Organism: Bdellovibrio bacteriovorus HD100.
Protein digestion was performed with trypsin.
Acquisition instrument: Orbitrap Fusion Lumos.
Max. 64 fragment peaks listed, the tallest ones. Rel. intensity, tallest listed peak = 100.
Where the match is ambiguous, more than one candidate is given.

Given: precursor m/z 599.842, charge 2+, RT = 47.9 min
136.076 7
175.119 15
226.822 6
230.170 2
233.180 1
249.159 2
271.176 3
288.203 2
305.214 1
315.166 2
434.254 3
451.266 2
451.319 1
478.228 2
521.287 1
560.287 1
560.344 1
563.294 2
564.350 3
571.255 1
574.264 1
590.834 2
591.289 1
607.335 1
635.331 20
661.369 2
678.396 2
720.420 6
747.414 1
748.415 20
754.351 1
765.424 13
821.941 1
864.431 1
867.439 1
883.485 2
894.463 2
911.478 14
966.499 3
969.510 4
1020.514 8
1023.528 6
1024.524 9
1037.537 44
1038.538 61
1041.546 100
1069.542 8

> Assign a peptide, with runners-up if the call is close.
[+304.2071]-ESNIYIR (0.99)

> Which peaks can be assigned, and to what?
175.119  y1
288.203  y2
451.266  y3
564.350  y4
678.396  y5
765.424  y6
434.254  b1
521.287  b2
635.331  b3
748.415  b4
911.478  b5
271.176  y2-NH3
661.369  y5-NH3
747.414  y6-H2O
607.335  a3
720.420  a4
883.485  a5
590.834  parent-H2O 2+
315.166  int SNI
478.228  int SNIY
136.076  immonium Y
305.214  tag ion

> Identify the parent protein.
Putative serine proteinase (Bd3079, Q6MIS0), residues 117 to 123.

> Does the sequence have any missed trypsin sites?
It has none.